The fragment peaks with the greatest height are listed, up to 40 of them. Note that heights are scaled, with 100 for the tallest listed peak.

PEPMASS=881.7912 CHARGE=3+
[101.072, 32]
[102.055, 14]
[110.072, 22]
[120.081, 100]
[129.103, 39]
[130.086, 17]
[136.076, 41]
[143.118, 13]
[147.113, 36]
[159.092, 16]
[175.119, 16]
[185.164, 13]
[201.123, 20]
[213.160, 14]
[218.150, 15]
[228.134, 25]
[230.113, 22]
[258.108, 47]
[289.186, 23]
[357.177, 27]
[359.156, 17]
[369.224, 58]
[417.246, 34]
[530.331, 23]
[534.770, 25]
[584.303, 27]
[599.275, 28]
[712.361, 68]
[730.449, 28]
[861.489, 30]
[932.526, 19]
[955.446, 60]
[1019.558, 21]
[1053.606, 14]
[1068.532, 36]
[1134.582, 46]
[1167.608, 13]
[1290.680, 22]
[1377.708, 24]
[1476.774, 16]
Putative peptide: (cam)-AEVQNLGGELVVSGVDSAMSLIQAAK (tentative); AE(cam)VQNLGGELVVSGVDSAMSLIQAAK (speculative)
Marked peaks (first sequence):
* 101.072 = a1
* 102.055 = E immonium
* 129.103 = y1-H2O
* 130.086 = y1-NH3
* 147.113 = y1
* 185.164 = internal LV-CO
* 201.123 = y2-NH3
* 213.160 = internal LV
* 218.150 = y2
* 228.134 = internal VQ
* 230.113 = a2
* 258.108 = b2
* 289.186 = y3
* 357.177 = b3
* 359.156 = internal SGVD
* 417.246 = y4
* 530.331 = y5
* 599.275 = b5
* 712.361 = b6
* 730.449 = y7
* 861.489 = y8
* 932.526 = y9
* 955.446 = b9
* 1019.558 = y10
* 1068.532 = b10
* 1134.582 = y11
* 1167.608 = b11
* 1290.680 = y13
* 1377.708 = y14
* 1476.774 = y15

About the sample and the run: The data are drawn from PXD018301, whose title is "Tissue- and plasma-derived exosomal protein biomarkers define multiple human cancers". The study's record names Homo sapiens and Mus musculus. Sample details: strain: 4T1 (breast cancer cell line); material: exosomes from cell culture supernatant; extract: sequential ultracentrifugation, tryptic digest. The proteins underwent trypsin digestion. Fragmentation technique: HCD.